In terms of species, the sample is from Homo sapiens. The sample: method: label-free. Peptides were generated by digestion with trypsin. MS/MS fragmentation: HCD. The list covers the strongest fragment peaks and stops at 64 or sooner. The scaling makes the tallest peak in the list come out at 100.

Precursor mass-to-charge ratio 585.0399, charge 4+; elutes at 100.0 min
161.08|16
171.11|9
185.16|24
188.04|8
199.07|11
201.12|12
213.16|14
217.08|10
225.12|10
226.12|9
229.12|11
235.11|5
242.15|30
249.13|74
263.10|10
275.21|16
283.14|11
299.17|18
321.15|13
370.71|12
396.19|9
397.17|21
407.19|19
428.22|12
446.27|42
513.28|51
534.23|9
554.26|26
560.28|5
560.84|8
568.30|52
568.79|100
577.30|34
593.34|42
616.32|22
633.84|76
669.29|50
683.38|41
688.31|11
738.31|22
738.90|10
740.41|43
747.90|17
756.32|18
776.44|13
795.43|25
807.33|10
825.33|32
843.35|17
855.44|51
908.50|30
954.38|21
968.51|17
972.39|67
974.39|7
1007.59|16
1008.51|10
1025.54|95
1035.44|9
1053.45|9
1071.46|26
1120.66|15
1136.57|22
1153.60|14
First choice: KYDFDSSEVLQGLDFFGNKK, probability 0.99
Modified residues: none
Formula: C107H157N25O34
Calculated monoisotopic mass: 2336.1325 Da
Matched intensity: 78%
Protein match: Probable ATP-dependent RNA helicase DDX52 (DDX52, Q9Y2R4)
Location: 34-53
Species: Homo sapiens
Measured neutral mass: 2336.130 Da
Order not fixed by the main ion series: K1-D3, G17-N18
Fragment matches: 171.11 [internal-GL], 185.16 [internal-VL-CO], 199.07 [internal-SE-H2O], 201.12 [internal-EV-CO], 213.16 [internal-VL], 217.08 [internal-SE], 229.12 [internal-EV], 235.11 [internal-DF-CO], 242.15 [internal-LQ], 263.10 [internal-DF], 275.21 [y2], 299.17 [internal-LQG], 370.71 [y6(2+)], 407.19 [b3], 428.22 [y7(2+)], 446.27 [y4], 513.28 [y9(2+)], 554.26 [b4], 568.30 [y10-H2O(2+)], 568.79 [y10-NH3(2+)], 577.30 [y10(2+)], 593.34 [y5], 633.84 [y11(2+)], 669.29 [b5], 683.38 [y12(2+)], 738.31 [b6-H2O], 738.90 [y13-H2O(2+)], 740.41 [y6], 747.90 [y13(2+)], 756.32 [b6], 825.33 [b7-H2O], 843.35 [b7], 855.44 [y7], 954.38 [b8-H2O], 968.51 [y8], 972.39 [b8], 1008.51 [y9-NH3], 1025.54 [y9], 1053.45 [b9-H2O], 1071.46 [b9], 1136.57 [y10-NH3], 1153.60 [y10]